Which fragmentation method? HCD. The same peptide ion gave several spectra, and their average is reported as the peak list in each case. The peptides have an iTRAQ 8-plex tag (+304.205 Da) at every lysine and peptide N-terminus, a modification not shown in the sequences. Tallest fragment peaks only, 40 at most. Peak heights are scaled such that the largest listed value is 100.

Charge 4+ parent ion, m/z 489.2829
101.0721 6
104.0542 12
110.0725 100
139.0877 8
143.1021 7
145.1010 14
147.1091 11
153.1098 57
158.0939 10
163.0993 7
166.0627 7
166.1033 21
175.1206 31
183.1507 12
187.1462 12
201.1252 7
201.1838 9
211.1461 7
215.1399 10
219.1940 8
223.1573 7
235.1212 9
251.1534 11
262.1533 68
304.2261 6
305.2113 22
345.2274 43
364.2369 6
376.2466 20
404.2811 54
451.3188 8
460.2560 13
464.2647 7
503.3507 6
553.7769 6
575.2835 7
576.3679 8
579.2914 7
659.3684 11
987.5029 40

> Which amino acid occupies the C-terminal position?
R, that is, arginine.

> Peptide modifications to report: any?
No modifications to list.

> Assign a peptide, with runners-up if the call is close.
* VVTLIHPIAMDDGLR, probability 99%

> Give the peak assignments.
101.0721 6 unknown
104.0542 12 Imm-M
110.0725 100 Imm-H
139.0877 8 unknown
143.1021 7 unknown
145.1010 14 unknown
147.1091 11 unknown
153.1098 57 unknown
158.0939 10 y1-NH3
163.0993 7 unknown
166.0627 7 unknown
166.1033 21 unknown
175.1206 31 y1
183.1507 12 int PI-CO
187.1462 12 int TL-CO
201.1252 7 int VT
201.1838 9 unknown
211.1461 7 int PI
215.1399 10 int TL
219.1940 8 unknown
223.1573 7 int IH-CO
235.1212 9 int HP
251.1534 11 int IH
262.1533 68 unknown
304.2261 6 unknown
305.2113 22 tag ion
345.2274 43 y3
364.2369 6 int LIH
376.2466 20 unknown
404.2811 54 b1
451.3188 8 unknown
460.2560 13 y4
464.2647 7 unknown
503.3507 6 b2
553.7769 6 y10-H2O++
575.2835 7 y5
576.3679 8 unknown
579.2914 7 unknown
659.3684 11 unknown
987.5029 40 y9

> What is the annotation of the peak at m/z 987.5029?
m/z 987.5029 is y9: the last 9 residues (PIAMDDGLR), charge 1+.

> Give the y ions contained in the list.
y1, y3, y4, y5 and y9.

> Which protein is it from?
Elongation factor Tu 2 (tufB, P0CE48), residues 360 to 374 (other genes whose proteins hold it: 1).

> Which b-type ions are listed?
b1 and b2.